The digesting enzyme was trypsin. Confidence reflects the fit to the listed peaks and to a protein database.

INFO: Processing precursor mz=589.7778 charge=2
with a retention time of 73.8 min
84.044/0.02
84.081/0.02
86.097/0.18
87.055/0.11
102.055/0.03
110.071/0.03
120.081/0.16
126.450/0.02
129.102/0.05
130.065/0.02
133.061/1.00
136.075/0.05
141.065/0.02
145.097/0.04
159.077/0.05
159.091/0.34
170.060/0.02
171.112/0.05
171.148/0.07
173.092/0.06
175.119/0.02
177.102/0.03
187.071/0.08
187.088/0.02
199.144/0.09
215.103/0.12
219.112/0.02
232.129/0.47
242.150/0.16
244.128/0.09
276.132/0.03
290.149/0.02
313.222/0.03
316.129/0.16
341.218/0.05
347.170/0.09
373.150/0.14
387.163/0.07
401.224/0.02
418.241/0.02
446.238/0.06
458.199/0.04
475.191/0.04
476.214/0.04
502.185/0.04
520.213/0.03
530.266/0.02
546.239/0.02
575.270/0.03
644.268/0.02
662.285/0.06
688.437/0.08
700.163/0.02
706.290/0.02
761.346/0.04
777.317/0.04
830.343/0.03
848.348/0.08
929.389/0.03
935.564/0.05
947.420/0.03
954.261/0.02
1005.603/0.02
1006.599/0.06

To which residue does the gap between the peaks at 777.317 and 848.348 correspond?
The spacing of 71.031 matches alanine (A), whose residue mass is 71.037.

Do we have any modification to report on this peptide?
No, none.

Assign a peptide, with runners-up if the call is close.
#1 GEWEGFAAVVN (confidence 0.99)

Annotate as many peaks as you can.
133.061 = y1+; 232.129 = y2+; 187.071 = b2+; 373.150 = b3+; 502.185 = b4+; 706.290 = b6+; 777.317 = b7+; 848.348 = b8+; 947.420 = b9+; 215.103 = y2-NH3+; 830.343 = b8-H2O+; 159.077 = a2+; 171.112 = int. AV; 171.148 = int. VV-CO; 199.144 = int. VV; 219.112 = int. FA; 242.150 = int. AAV; 276.132 = int. GFA; 290.149 = int. FAA; 316.129 = int. EW; 341.218 = int. AAVV; 347.170 = int. GFAA; 84.044 = imm E-H2O; 87.055 = imm N; 102.055 = imm E; 120.081 = imm F; 159.091 = imm W

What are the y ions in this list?
y1 and y2.

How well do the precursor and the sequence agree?
The m/z calculates to 589.7775, so the error is +0.6 ppm.

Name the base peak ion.
At m/z 133.061: y1+, corresponding to the last residue (N), charge 1+.

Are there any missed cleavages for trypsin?
No.